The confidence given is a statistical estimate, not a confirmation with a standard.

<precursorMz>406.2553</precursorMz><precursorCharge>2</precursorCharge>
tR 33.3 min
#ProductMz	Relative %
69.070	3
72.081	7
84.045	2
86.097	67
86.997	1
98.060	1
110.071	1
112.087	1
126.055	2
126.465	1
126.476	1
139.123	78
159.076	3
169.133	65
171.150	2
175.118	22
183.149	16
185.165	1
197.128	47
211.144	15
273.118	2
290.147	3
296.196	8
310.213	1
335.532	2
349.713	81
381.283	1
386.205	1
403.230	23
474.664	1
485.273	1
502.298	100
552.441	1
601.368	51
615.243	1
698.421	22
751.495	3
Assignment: IPVVIDR (confidence 50%) / LPVVLDR (confidence 50%)
These differ only by I and L, which have the same mass.
Neutral mass: 810.496 Da
Fragment matches under the best match: {"immonium V": 72.081, "immonium L/I": 86.097, "immonium R-NH3": 112.087, "int PV-CO": 169.133, "y1": 175.118, "a2": 183.149, "int PV": 197.128, "b2": 211.144, "y2-NH3": 273.118, "y2": 290.147, "int PVV": 296.196, "b3": 310.213, "y6²⁺": 349.713, "y3-NH3": 386.205, "y3": 403.230, "y4-NH3": 485.273, "y4": 502.298, "y5": 601.368, "y6": 698.421}

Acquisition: Sample organism: Sordaria macrospora. Conditions of this sample: strain: R19027 (wild type); genotype: wild type; genome: PRJNA391581; material: mycelium; time: 7 days; medium: BMM liquid medium; method: trypsin digestion, pH 8. The proteins had been digested by trypsin.